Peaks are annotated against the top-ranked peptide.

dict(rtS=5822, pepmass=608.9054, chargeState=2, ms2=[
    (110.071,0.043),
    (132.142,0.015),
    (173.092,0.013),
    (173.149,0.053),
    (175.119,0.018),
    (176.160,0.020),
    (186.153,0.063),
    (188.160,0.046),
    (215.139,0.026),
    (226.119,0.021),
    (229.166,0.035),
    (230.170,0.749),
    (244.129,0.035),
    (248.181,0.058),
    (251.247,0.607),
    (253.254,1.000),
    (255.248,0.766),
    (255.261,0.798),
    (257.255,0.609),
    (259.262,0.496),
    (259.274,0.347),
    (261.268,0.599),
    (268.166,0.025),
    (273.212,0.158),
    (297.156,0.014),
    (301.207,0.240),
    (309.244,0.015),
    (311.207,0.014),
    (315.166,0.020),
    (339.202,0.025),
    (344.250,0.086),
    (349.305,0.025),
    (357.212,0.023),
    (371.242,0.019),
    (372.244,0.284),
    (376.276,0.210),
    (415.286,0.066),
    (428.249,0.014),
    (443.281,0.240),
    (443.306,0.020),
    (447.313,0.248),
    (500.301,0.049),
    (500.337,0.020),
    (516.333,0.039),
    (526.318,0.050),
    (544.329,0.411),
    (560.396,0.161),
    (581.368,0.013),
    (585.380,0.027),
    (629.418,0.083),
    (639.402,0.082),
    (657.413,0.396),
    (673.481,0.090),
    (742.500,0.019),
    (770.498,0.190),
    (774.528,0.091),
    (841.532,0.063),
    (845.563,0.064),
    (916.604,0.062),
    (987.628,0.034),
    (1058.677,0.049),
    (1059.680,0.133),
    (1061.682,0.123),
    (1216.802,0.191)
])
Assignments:
mz,ion
226.119,int. AAT-H2O
230.170,intact tag
244.129,int. AAT
273.212,a1
301.207,b1
344.250,a2
357.212,int. AATL
372.244,b2
376.276,y1
415.286,a3
443.281,b3
447.313,y2
516.333,a4
526.318,b4-H2O
544.329,b4
560.396,y3
629.418,a5
639.402,b5-H2O
657.413,b5
673.481,y4
742.500,a6
770.498,b6
774.528,y5
841.532,b7
845.563,y6
916.604,y7
1216.802,precursor
Proposed sequence: [TMT6plex]-AAATLIAK[TMT6plex]
Confidence: 99%
Lower-ranked matches: none
Modified residues: a TMT 6/10/11-plex tag on the N-terminus and a TMT 6/10/11-plex tag on K8 | Intensity explained: 41% | Backbone bonds with an ion: 7 of 7 | Protein: Serine/threonine-protein kinase PLK (MGAL_10B040070, A0A8B6GCK2) | Position in protein: 251-258 | Order not fixed by the main ion series: none

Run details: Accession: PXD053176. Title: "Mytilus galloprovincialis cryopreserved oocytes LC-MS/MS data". This sample is of Mytilus galloprovincialis origin. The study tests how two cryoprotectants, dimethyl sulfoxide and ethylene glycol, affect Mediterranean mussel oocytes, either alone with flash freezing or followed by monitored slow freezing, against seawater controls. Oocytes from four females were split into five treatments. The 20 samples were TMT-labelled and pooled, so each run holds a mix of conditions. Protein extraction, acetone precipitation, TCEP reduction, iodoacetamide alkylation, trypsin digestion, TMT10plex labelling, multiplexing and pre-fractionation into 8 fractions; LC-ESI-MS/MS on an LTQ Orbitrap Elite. The sample: material: oocytes; multiplexed conditions: seawater control, DMSO 1.5 M, ethylene glycol 1.5 M, each cryoprotectant with flash freezing or monitored slow freezing; fraction: 7. Enzyme used for proteolysis: trypsin. Acquired on LTQ Orbitrap Elite.